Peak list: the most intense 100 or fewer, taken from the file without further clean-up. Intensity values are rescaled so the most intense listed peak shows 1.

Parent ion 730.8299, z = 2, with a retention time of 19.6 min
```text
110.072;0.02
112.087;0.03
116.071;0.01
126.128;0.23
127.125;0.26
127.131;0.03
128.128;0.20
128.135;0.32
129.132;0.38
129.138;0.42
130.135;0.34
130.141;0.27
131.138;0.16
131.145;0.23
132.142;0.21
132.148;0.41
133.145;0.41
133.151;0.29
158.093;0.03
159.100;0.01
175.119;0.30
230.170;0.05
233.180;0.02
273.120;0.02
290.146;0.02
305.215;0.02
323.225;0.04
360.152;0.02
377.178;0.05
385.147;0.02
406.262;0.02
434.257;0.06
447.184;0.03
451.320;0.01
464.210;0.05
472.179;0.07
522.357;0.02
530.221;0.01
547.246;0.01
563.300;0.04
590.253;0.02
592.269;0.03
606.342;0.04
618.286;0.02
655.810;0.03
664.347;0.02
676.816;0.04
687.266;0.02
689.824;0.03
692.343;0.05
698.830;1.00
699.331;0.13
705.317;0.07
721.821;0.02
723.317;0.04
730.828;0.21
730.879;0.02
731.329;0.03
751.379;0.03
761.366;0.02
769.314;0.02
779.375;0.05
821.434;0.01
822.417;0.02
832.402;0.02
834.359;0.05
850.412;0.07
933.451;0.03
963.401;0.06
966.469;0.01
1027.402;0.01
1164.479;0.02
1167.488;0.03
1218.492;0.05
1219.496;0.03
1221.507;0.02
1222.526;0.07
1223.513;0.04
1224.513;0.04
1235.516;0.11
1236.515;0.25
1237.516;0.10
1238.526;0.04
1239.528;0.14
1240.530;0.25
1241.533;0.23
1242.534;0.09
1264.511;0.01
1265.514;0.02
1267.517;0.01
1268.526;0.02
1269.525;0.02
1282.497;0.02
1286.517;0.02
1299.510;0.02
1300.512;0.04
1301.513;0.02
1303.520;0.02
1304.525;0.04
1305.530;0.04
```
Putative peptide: [+304.2071]-EEESAM[+15.9949]SSDR
Posterior probability: 99%
Other candidates: -
Mods: a TMTpro tag on the N-terminus and oxidation on M6
Calculated mass: 1459.6421 Da
Precursor mass error: +2.1 ppm
Matched intensity: 74%
Bond coverage: 9 of 9
Protein's organism: Homo sapiens
Stretches of unproven order: none
Peak identities:
prec-CH4SO²⁺	698.83
tag reporter	129.14
tag reporter	132.15
tag reporter	133.15
tag reporter	129.13
tag reporter	130.14
tag reporter	128.14
y1	175.12
tag reporter	133.15
tag reporter	130.14
tag reporter	127.13
tag reporter	131.15
tag reporter	126.13
tag reporter	132.14
prec²⁺	730.83
tag reporter	128.13
tag reporter	131.14
prec-CH4SO²⁺ isotope	699.33
y7-CH4SO	705.32
b5	850.41
y9-CH4SO	963.40
b1	434.26
b3	692.34
y4	464.21
y3	377.18
y8-CH4SO	834.36
b4	779.38
b2	563.30
y1-NH3	158.09
y4-NH3	447.18
tag reporter	127.13
prec²⁺ isotope	731.33
imm R-NH3	112.09
a4	751.38
b6-CH4SO	933.45
y2	290.15
y2-NH3	273.12
b9-H2O	1268.53
cleaved tag	305.22
y3-NH3	360.15
a5	822.42
prec-H2O²⁺	721.82
a3	664.35
a1	406.26
b4-H2O	761.37
y6-CH4SO	618.29
b9-H2O isotope	1269.53
b5-H2O	832.40
y7	769.31
y5-CH4SO	547.25
y9	1027.40

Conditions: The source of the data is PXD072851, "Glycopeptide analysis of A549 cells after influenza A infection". Conditions of this sample: organism: Homo sapiens; influenza A virus; strain: A549; material: cells; fraction: F14. The enzyme used for digestion was trypsin. Ions fragmented via HCD.